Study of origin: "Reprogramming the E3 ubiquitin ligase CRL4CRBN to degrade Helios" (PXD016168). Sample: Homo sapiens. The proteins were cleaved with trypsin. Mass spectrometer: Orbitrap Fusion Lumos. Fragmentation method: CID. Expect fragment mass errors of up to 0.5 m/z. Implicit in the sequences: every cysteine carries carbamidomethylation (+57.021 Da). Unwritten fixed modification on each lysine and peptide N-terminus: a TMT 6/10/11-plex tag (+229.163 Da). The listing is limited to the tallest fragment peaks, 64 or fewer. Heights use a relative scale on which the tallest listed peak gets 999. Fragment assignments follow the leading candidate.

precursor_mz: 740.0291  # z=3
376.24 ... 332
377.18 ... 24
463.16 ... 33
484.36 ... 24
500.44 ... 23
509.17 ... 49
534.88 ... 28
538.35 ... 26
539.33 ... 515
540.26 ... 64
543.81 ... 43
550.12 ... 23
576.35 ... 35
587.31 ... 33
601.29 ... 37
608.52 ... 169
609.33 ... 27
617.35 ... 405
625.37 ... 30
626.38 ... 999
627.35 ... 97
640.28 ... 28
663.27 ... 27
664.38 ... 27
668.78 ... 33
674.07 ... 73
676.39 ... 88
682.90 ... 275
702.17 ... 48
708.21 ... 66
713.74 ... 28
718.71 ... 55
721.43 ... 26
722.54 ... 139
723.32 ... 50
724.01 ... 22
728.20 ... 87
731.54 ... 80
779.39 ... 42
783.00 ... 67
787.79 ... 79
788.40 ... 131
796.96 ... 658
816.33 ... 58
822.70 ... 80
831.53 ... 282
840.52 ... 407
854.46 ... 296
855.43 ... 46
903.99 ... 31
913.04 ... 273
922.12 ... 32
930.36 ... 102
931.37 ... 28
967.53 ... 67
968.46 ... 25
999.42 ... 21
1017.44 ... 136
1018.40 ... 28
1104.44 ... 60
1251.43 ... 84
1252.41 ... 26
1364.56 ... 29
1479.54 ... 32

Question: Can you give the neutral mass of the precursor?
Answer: 2217.065 Da, i.e. (m/z − 1.00728) × 3.

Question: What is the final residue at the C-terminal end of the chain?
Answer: That is lysine (K).

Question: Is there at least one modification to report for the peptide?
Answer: Yes, oxidation on M9.

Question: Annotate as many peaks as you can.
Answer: y1+ at 376.24, y1+ iso1 at 377.18, y6++ at 484.36, b7++ at 509.17, y2+ at 539.33, y2+ iso1 at 540.26, b8-H2O++ at 543.81, b3+ at 587.31, y8++ at 601.29, b9-H2O++ at 617.35, y3+ at 626.38, y3+ iso1 at 627.35, b10++ at 682.90, y4-H2O+ at 721.43, b11-H2O++ at 731.54, b12-H2O++ at 787.79, b12++ at 796.96, b13-H2O++ at 831.53, b13++ at 840.52, y5+ at 854.46, y5+ iso1 at 855.43, b14-H2O++ at 913.04, b14++ at 922.12, b6+ at 930.36, b6+ iso1 at 931.37, y6+ at 967.53, y6+ iso1 at 968.46, b7-H2O+ at 999.42, b7+ at 1017.44, b7+ iso1 at 1018.40, b8+ at 1104.44, b9+ at 1251.43, b9+ iso1 at 1252.41, b10+ at 1364.56, b11+ at 1479.54

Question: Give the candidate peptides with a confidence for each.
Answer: NDQDNNSSM(ox)IDISYK (high, 99%)

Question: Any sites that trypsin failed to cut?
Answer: Count: 0.

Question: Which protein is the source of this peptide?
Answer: Intermembrane lipid transfer protein VPS13C (VPS13C, Q709C8), residues 2019 to 2033.

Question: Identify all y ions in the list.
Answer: y1, y2, y3, y5, y6 and y8.

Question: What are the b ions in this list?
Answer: b3, b6, b7, b8, b9, b10, b11, b12, b13 and b14.